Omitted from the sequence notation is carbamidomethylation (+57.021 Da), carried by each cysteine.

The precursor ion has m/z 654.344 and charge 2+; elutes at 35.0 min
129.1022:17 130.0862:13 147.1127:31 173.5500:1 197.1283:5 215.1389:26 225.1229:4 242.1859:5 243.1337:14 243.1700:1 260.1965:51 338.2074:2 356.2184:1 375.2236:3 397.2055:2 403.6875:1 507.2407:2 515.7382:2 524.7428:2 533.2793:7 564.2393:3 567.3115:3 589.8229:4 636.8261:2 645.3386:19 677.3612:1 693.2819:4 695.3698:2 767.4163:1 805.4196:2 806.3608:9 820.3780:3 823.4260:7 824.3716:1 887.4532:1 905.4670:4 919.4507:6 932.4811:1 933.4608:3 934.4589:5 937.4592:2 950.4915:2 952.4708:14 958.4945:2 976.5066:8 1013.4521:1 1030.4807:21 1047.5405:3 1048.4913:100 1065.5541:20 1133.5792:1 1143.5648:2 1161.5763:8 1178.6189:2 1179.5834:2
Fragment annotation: none made
Candidates, best first: no confident match
Observed mass: 1306.673 Da

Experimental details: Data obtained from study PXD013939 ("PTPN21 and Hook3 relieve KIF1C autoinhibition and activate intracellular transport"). Sample from Homo sapiens. Crosslinking mass spectrometry of purified recombinant human KIF1C-GFP to probe intramolecular autoinhibitory contacts between motor domain and stalk. KIF1C was crosslinked alone at physiological salt, alone at high salt, or together with the PTPN21 FERM domain, using BS3 or EDC crosslinkers. Recorded for this sample: material: purified recombinant KIF1C-GFP; treatment: none (KIF1C alone); salt: 500 mM NaCl. Proteins were proteolysed with trypsin. Recorded on Orbitrap Fusion.